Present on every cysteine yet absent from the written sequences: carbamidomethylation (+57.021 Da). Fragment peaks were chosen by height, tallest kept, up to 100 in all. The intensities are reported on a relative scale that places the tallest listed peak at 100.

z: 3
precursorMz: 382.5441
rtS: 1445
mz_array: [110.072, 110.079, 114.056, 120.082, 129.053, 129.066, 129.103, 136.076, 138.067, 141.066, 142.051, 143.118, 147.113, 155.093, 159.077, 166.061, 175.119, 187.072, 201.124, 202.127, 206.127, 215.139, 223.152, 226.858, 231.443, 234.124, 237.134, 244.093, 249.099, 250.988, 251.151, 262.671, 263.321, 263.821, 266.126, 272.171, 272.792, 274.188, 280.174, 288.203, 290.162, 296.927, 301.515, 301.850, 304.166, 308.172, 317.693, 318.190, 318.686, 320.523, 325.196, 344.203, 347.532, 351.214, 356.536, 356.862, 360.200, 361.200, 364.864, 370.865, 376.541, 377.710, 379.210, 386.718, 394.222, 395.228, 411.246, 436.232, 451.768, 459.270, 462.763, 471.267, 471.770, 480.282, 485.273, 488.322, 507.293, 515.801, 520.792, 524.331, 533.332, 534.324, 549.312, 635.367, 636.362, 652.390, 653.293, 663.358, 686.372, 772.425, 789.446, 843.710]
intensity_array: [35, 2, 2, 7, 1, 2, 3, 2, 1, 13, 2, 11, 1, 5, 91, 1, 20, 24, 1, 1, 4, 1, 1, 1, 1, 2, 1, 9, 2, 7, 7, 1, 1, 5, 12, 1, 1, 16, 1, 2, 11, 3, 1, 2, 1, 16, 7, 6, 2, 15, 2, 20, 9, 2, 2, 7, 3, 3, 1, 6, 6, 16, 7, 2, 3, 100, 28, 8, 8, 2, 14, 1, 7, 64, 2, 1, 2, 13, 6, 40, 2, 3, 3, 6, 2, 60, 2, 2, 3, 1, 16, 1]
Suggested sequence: DAGLHQLHVR [secure, 99%]
Modified residues: none; Chemical formula: C49H80N18O14; Precursor error: +0.3 ppm; Protein: C-type lectin domain family 11 member A (CLEC11A, Q9Y240); Order not shown by the fragments: none
Explained peaks: {"110.072": "imm(H)", "129.066": "int AG", "159.077": "a2", "175.119": "y1", "187.072": "b2", "206.127": "y3²⁺", "237.134": "int HV", "244.093": "b3", "251.151": "int LH", "262.671": "y4²⁺", "266.126": "int HQ", "274.188": "y2", "301.515": "y7³⁺", "308.172": "int GLH", "320.523": "y8³⁺", "344.203": "y9³⁺", "376.541": "parent-H2O³⁺", "379.210": "int LHQ", "386.718": "y6-NH3²⁺", "394.222": "y3-NH3", "395.228": "y6²⁺", "411.246": "y3", "436.232": "int GLHQ", "451.768": "y7²⁺", "471.770": "y8-NH3²⁺", "480.282": "y8²⁺", "515.801": "y9²⁺", "524.331": "y4", "635.367": "y5-NH3", "652.390": "y5", "772.425": "y6-NH3", "789.446": "y6"}

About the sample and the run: Sample: Homo sapiens. The fragmentation method was HCD.